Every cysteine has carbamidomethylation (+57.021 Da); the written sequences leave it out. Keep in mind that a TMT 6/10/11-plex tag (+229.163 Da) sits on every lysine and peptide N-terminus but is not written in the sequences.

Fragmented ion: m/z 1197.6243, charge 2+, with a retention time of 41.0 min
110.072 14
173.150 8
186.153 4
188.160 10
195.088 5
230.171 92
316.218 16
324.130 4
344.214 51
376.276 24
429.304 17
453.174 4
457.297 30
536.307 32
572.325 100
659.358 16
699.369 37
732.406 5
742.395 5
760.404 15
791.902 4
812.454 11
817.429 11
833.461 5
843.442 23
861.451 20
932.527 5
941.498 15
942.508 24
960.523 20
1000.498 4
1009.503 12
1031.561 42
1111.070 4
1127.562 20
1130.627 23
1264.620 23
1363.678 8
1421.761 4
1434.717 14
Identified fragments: y1 at 376.276, y2 at 536.307, y3 at 699.369, y4 at 812.454, y5 at 941.498, y7 at 1127.562, y8 at 1264.620, y9 at 1363.678, y10 at 1434.717, b1 at 344.214, b2 at 457.297, b3 at 572.325, b4 at 659.358, b5 at 760.404, b6 at 861.451, b7 at 960.523, b8 at 1031.561, b9 at 1130.627, b13++ at 791.902, b5-H2O at 742.395, b6-H2O at 843.442, b7-H2O at 942.508, a1 at 316.218, a2 at 429.304, a5 at 732.406, a6 at 833.461, a7 at 932.527, int HG at 195.088, int HGE at 324.130, int HGEE at 453.174, imm. H at 110.072, intact tag at 230.171
Interpretation: NLDSTTVAVHGEEIYCK
Confidence in the match: confident, 99%
Calculated mass: 2393.2303 Da
Precursor mass error: +1.6 ppm
Bond coverage: 15 of 16
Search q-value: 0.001
From protein: Cysteine and glycine-rich protein 1 (Csrp1, P97315)
Position in protein: 43-59
Neutral mass: 2393.234 Da

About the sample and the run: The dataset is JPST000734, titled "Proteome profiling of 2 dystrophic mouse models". The sample was obtained from Mus musculus. Conditions of this sample: strain: C57BL/6 background; material: tibialis anterior muscle; health: mixed: healthy and Duchenne muscular dystrophy models; time: 16 weeks of age; multiplexed genotypes: wild type, mdx, mdx52 (3 mice each); fraction: IEF fraction 54. Digestion protease: trypsin. How were the spectra acquired? On Q Exactive, using HCD.